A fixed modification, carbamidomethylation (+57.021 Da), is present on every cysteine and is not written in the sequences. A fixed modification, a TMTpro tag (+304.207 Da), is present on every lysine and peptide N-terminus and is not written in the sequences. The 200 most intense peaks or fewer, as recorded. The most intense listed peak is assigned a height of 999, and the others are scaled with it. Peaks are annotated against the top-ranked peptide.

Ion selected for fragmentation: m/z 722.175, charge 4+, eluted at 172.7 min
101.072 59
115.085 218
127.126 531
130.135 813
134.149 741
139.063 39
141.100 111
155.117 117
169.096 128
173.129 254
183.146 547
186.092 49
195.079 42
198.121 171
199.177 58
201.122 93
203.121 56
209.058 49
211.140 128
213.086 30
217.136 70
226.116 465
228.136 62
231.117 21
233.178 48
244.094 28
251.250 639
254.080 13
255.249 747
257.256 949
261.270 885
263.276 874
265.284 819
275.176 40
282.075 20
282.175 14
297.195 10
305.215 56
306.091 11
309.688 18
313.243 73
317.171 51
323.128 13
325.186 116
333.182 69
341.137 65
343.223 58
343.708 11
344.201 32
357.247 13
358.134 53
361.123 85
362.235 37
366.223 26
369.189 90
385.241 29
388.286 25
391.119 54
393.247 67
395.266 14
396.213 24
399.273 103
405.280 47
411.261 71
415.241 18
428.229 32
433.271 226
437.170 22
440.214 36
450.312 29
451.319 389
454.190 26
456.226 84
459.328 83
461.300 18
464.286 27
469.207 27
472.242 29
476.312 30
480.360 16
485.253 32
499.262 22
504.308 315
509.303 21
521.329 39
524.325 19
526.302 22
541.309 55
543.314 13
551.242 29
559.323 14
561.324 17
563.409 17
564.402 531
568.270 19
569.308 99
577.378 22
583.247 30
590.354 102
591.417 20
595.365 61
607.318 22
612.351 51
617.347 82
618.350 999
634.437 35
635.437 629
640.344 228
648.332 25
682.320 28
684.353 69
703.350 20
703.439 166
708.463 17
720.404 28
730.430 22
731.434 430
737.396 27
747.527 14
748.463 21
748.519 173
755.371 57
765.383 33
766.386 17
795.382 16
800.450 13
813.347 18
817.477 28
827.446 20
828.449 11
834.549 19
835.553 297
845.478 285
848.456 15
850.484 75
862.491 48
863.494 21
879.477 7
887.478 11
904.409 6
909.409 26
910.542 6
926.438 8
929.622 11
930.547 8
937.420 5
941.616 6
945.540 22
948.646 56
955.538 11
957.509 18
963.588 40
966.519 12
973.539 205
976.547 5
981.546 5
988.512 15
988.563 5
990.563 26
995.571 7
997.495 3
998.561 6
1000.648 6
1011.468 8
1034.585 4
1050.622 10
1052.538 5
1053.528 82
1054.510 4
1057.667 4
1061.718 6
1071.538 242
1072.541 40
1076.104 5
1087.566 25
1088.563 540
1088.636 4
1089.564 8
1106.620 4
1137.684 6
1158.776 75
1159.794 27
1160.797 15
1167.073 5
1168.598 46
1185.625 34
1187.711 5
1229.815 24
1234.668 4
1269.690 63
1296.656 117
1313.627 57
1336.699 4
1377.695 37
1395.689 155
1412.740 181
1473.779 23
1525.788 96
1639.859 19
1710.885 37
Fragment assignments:
* 451.319 = y1 +K
* 564.402 = y2 +L
* 635.437 = y3 +A
* 748.519 = y4 +I
* 835.553 = y5 +S
* 948.646 = y6 +I
* 1061.718 = y7 +L
* 1158.776 = y8 +P
* 1229.815 = y9 +A
* 362.235 = b1 +G
* 433.271 = b2 +A
* 504.308 = b3 +A
* 618.350 = b4 +N
* 731.434 = b5 +I
* 845.478 = b6 +N
* 973.539 = b7 +Q
* 1088.563 = b8 +D
* 1185.625 = b9 +P
* 1412.740 = b11 +QV
* 1071.538 = b8-17
* 1168.598 = b9-17
* 1296.656 = b10-17
* 1710.885 = b14-17
* 405.280 = a2
* 476.312 = a3
* 590.354 = a4
* 703.439 = a5
* 817.477 = a6
* 945.540 = a7
* 325.186 = int PQV
* 344.201 = int VML
* 358.134 = int NQD
* 385.241 = int ISIA
* 395.266 = int LAPL
* 411.261 = int PLIS
* 440.214 = int DPQV
* 456.226 = int PQVM
* 569.308 = int PQVML
* 640.344 = int PQVMLA
* 101.072 = imm Q
* 305.215 = intact tag
* 127.126 = reporter ion
* 130.135 = reporter ion
* 134.149 = reporter ion
* 1072.541 = b8-17 13C
* 1089.564 = b8 13C
Best match: GAANINQDPQVMLAPLISIALK, probability 0.99
PTMs: only the fixed ones
Formula: C117[13C]14H223N29[15N]4O36S
Calculated mass: 2884.6705 Da
Explained intensity: 45%
Backbone bonds with an ion: 19 of 21
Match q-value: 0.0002
Precursor neutral mass: 2884.671 Da

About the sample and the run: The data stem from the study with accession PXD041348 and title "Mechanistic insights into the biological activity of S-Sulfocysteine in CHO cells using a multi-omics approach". Origin (species): Cricetulus griseus. Sample conditions: run type: fraction series; strain: CHO-K1 GS; material: cells; extract: tryptic peptides, high pH reversed-phase fraction; fraction: fraction 4. Enzyme used for proteolysis: trypsin. Run on timsTOF Pro.